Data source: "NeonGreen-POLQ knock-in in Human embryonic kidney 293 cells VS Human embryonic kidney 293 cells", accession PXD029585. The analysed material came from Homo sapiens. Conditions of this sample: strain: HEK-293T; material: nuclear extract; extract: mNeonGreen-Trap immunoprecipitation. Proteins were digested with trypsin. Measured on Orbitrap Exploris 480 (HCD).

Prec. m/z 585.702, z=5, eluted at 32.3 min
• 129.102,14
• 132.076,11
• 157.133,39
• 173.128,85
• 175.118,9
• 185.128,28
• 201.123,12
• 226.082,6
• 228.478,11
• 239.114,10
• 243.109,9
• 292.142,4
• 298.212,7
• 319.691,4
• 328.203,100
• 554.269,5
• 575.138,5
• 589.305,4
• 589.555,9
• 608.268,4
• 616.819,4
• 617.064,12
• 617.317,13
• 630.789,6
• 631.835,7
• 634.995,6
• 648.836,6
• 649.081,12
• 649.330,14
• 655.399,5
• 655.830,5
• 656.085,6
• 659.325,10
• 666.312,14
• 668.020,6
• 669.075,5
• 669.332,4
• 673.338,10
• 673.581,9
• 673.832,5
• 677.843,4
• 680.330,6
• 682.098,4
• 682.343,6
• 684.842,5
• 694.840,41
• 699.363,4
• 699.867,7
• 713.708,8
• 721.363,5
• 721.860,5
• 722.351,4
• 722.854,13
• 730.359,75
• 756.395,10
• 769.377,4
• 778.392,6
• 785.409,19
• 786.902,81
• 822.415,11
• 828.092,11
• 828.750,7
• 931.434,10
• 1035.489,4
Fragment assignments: 173.128 [a2], 175.118 [y1], 201.123 [b2], 319.691 [y5-17(2+)], 328.203 [y5(2+)], 608.268 [int PPPNSD], 631.835 [y11(2+)], 634.995 [y16(3+)], 655.399 [y5], 668.020 [y17(3+)], 713.708 [y18(3+)], 756.395 [y20(3+)], 785.409 [y21(3+)], 822.415 [y14-17(2+)], 828.092 [y22(3+)]
Possible peptides:
* SINQQSGAHVELQRNPPPNSDPNLRR: 0.90
Organism: Homo sapiens